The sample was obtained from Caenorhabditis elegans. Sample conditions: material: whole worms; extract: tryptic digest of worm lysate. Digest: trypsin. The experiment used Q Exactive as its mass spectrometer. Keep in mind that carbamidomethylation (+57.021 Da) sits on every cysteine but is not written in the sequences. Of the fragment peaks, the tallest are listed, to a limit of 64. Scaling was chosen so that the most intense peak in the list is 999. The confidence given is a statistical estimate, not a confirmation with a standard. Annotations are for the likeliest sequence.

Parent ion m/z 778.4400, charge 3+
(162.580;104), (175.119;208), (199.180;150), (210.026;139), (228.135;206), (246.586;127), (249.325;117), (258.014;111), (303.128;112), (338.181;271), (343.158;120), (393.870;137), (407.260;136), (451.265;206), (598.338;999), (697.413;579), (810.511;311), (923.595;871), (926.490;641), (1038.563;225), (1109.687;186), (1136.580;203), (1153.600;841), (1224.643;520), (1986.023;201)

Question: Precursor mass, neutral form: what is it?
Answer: Neutral mass = 3 × (m/z − 1.00728) = 2332.298 Da.

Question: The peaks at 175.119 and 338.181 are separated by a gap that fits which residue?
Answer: Spacing 163.062 -> tyrosine (Y), residue mass 163.063.

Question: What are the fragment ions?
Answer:
- y1, 175.119
- y2, 338.181
- y3, 451.265
- y4, 598.338
- y8, 1038.563
- y9, 1153.600
- y10, 1224.643
- b7, 810.511
- b8, 923.595
- b9, 1109.687
- y9-NH3, 1136.580
- internal NL, 228.135

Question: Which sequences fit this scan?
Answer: KLIIDNLLWADLNNVFIYR, 0.99

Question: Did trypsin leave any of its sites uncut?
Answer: 1 (after K1).

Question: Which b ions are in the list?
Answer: b7, b8 and b9.